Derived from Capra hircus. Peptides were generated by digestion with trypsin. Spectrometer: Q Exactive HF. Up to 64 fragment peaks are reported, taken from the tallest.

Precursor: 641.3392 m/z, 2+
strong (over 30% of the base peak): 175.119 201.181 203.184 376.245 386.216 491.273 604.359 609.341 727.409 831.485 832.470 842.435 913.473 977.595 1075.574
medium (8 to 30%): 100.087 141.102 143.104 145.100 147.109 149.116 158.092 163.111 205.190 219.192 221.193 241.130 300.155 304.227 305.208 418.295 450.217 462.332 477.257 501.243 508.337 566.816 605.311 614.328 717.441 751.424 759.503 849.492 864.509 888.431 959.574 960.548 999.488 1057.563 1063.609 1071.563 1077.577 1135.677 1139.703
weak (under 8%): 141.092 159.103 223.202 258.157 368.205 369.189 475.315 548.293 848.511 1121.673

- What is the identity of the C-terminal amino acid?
  Arginine, i.e. R.

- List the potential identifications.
  [iTRAQ8plex]-ADILDQM[Oxidation]R
ID confidence: high, 99%

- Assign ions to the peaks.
  m/z 175.119: y1
m/z 450.217: y3
m/z 376.245: b1
m/z 491.273: b2
m/z 604.359: b3
m/z 717.441: b4
m/z 832.470: b5
m/z 960.548: b6
m/z 158.092: y1-17
m/z 258.157: y2-64
m/z 386.216: y3-64
m/z 501.243: y4-64
m/z 614.328: y5-64
m/z 727.409: y6-64
m/z 842.435: y7-64
m/z 888.431: y7-18
m/z 609.341: precursor-64^2+